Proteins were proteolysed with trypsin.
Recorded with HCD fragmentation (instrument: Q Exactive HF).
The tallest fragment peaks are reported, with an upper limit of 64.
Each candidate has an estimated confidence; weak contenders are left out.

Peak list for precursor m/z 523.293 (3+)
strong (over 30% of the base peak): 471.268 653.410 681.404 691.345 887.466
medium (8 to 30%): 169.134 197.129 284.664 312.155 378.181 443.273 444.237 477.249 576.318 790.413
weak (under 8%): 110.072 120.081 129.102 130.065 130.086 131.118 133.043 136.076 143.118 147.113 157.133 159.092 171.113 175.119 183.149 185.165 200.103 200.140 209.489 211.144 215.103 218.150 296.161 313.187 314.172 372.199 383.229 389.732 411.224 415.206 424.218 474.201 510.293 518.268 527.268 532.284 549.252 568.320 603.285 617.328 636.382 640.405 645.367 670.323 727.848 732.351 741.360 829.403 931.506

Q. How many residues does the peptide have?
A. It contains 15 residues.

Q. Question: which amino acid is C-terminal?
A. The residue is lysine (K).

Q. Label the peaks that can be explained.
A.
147.113 y1 +K
218.150 y2 +A
378.181 y3 +C(+57.02)
477.249 y4 +V
576.318 y5 +V
691.345 y6 +D
790.413 y7 +V
887.466 y8 +P
444.237 y8++
372.199 b4
471.268 b5 +V
568.320 b6 +P
284.664 b6++
681.404 b7 +I
389.732 b8++ +P
129.102 y1-H2O
130.086 y1-NH3
200.140 y2-H2O
443.273 a5
653.410 a7
169.134 internal VP-CO
183.149 internal PI-CO
197.129 internal VP
211.144 internal PI
215.103 internal VD
312.155 internal PVD
314.172 internal VDV
411.224 internal PVDV
474.201 internal DVVC(+57.02)
510.293 internal PVDVV
670.323 internal PVDVVC(+57.02)
133.043 imm C(cam)

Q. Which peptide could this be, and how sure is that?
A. RGASVPIPVDVVC(+57.02)AK
Estimated confidence: 99%
Likely co-fragmented peptide: VKIEVAVPDDVVER, 3+, precursor 523.29. Ions: y1 175.119, y5 617.328, b6 640.405, y6 732.351, y7 829.403